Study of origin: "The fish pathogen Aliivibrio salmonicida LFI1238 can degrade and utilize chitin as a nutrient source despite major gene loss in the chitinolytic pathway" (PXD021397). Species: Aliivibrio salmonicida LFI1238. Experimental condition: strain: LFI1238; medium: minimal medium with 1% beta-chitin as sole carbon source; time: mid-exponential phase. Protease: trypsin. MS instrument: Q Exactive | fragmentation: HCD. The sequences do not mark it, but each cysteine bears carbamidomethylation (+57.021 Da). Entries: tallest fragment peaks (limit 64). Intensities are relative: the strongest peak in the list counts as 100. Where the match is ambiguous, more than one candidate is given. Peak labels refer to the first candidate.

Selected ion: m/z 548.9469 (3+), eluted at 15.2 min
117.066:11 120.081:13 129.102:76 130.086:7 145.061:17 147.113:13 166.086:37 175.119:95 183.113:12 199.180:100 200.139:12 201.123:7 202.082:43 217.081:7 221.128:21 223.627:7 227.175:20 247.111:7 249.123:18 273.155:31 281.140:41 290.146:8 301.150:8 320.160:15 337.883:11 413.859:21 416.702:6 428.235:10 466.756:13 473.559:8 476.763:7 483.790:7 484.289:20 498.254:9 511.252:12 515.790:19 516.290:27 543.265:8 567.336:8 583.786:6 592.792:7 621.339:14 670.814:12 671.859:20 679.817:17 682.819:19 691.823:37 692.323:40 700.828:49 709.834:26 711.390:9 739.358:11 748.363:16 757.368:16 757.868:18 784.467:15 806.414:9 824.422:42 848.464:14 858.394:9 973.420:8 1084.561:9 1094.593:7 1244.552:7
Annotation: 175.119 [y1], 290.146 [y2], 223.627 [y3++], 281.140 [y4++], 416.702 [y6++], 709.834 [y11++], 473.559 [y11+++], 511.252 [y12+++], 227.175 [b2], 1084.561 [b9], 428.235 [y3-H2O], 543.265 [y4-H2O], 592.792 [y9-H2O++], 700.828 [y11-H2O++], 757.368 [y12-H2O++], 757.868 [y12-NH3++], 476.763 [b8-NH3++], 199.180 [a2]
Peptide matches:
* LLSEIQERDDRDR [0.99]
Modifications: none | Calculated monoisotopic mass: 1643.8227 Da | Mass error: -2.3 ppm | Share of listed intensity explained: 36% | Backbone bonds with an ion: 7 of 12 | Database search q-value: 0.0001 | Organism: Aliivibrio salmonicida | Observed mass: 1643.819 Da | Stretches of unproven order: S3-E7, R8-D9
Looks chimeric with: SGGVTFAAKPQDHSLK/3 at m/z 548.29, with 145.061 [b2], 147.113 [y1], 202.082 [b3], 301.150 [b4], 484.289 [y4], 824.422 [y7], 1094.593 [y10]